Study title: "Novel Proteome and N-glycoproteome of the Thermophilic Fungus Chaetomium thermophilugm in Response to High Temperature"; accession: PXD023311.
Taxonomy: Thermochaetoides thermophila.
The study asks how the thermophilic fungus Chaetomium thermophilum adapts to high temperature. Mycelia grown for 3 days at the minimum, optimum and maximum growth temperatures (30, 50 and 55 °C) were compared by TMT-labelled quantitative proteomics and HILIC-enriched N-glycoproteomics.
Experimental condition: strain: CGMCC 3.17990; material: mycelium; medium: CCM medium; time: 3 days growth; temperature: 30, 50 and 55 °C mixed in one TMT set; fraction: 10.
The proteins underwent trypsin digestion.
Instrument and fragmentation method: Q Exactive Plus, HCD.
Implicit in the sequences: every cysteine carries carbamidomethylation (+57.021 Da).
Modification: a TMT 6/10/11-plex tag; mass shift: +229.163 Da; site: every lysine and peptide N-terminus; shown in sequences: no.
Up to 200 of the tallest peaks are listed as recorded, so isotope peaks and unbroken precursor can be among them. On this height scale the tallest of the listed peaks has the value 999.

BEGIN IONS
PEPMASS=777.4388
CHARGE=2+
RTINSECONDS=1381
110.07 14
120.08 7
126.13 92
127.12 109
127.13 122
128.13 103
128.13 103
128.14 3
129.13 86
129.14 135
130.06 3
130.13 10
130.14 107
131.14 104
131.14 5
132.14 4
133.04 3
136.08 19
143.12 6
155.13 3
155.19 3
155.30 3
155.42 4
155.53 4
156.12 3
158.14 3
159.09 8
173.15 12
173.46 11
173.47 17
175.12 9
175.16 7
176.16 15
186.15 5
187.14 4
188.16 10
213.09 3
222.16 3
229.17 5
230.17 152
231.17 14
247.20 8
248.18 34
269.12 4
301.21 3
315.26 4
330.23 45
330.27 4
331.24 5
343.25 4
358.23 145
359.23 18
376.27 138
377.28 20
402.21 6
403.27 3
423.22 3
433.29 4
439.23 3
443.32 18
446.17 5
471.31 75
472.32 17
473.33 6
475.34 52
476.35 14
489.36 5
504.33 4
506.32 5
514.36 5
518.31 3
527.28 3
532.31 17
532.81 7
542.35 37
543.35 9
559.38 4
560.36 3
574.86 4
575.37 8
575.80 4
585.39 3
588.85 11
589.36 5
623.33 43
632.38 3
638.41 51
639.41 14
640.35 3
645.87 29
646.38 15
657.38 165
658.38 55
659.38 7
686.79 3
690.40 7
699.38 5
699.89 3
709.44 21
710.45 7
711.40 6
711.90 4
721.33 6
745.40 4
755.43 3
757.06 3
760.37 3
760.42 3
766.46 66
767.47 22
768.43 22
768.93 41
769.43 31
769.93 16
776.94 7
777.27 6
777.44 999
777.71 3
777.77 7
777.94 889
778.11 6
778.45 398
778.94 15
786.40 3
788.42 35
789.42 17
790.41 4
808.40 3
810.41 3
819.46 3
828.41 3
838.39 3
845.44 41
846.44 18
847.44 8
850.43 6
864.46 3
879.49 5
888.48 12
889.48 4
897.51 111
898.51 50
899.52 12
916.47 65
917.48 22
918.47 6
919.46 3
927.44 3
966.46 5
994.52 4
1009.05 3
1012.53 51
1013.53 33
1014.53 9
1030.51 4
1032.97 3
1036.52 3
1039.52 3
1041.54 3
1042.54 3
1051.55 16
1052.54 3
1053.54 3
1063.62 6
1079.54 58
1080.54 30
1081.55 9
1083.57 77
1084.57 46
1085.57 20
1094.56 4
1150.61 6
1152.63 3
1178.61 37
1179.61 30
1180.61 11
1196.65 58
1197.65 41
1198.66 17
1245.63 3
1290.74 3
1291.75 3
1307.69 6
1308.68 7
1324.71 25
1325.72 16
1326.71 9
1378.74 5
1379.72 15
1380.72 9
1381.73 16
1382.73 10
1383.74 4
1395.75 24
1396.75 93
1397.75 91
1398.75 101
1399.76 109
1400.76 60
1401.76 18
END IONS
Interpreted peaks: tag reporter 126.13 | tag reporter 127.12 | tag reporter 127.13 | tag reporter 128.13 | tag reporter 128.13 | tag reporter 128.14 | tag reporter 129.13 | tag reporter 129.14 | tag reporter 130.13 | tag reporter 130.14 | tag reporter 131.14 | tag reporter 131.14 | tag reporter isotope 132.14 | immonium Y 136.08 | intact tag 230.17 | intact tag isotope 231.17 | a1+ 330.23 | a1+ isotope 331.24 | b1+ 358.23 | b1+ isotope 359.23 | y1+ 376.27 | y1+ isotope 377.28 | a2+ 443.32 | b2+ 471.31 | b2+ isotope 472.32 | y2+ 475.34 | y2+ isotope 476.35 | a3+ 514.36 | b3+ 542.35 | b3+ isotope 543.35 | y3+ 638.41 | y3+ isotope 639.41 | b4-NH3+ 640.35 | b4+ 657.38 | b4+ isotope 658.38 | b4+ 2nd isotope 659.38 | y4+ 709.44 | y4+ isotope 710.45 | a5+ 760.42 | y5+ 766.46 | y5+ isotope 767.47 | p-H2O++ 768.43 | p-NH3++ 768.93 | p-NH3++ isotope 769.43 | p-NH3++ 2nd isotope 769.93 | p++ 777.44 | p++ isotope 777.94 | p++ 2nd isotope 778.45 | p++ 3rd isotope 778.94 | b5+ 788.42 | b5+ isotope 789.42 | b6-NH3+ 828.41 | b6+ 845.44 | b6+ isotope 846.44 | b6+ 2nd isotope 847.44 | a7+ 888.48 | a7+ isotope 889.48 | y6+ 897.51 | y6+ isotope 898.51 | y6+ 2nd isotope 899.52 | b7+ 916.47 | b7+ isotope 917.48 | b7+ 2nd isotope 918.47 | y7-H2O+ 994.52 | y7+ 1012.53 | y7+ isotope 1013.53 | y7+ 2nd isotope 1014.53 | a8+ 1051.55 | a8+ isotope 1052.54 | a8+ 2nd isotope 1053.54 | b8+ 1079.54 | b8+ isotope 1080.54 | b8+ 2nd isotope 1081.55 | y8+ 1083.57 | y8+ isotope 1084.57 | y8+ 2nd isotope 1085.57 | a9+ 1150.61 | b9+ 1178.61 | b9+ isotope 1179.61 | b9+ 2nd isotope 1180.61 | y9+ 1196.65 | y9+ isotope 1197.65 | y9+ 2nd isotope 1198.66
Matches: {"QIADMGAYVK": 0.99}
PTMs: only the fixed ones
Formula: C64[13C]8H118N14[15N]2O19S
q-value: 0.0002
Protein's organism: Chaetomium thermophilum
Observed mass: 1552.863 Da